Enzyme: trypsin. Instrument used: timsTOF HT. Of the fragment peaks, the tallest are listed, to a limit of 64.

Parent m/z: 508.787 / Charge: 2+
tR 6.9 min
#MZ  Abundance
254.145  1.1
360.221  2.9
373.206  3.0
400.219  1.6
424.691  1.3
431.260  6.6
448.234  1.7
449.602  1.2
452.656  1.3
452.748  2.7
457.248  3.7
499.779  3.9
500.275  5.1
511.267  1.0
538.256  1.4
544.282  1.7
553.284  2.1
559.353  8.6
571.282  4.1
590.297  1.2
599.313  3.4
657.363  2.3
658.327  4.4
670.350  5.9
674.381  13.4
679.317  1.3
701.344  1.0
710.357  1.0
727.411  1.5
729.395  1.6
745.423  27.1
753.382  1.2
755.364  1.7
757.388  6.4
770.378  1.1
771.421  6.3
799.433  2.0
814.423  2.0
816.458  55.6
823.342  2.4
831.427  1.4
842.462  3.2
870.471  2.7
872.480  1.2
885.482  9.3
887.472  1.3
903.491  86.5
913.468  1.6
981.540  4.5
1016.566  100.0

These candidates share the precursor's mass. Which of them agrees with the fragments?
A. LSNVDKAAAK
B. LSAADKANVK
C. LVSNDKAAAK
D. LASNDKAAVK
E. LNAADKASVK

LSAADKANVK, choice B. Match counts for b and y ions: 7 for A, 9 for B, 6 for C, 3 for D and 2 for E.

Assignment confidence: secure, 99%
What each peak is:
- 254.145: b3-H2O
- 360.221: y3
- 400.219: y8-NH3++
- 431.260: y4
- 499.779: prec-H2O++
- 500.275: prec-NH3++
- 559.353: y5
- 657.363: b7
- 674.381: y6
- 727.411: y7-H2O
- 745.423: y7
- 753.382: b8-H2O
- 799.433: y8-NH3
- 816.458: y8
- 870.471: b9
- 885.482: y9-H2O
- 903.491: y9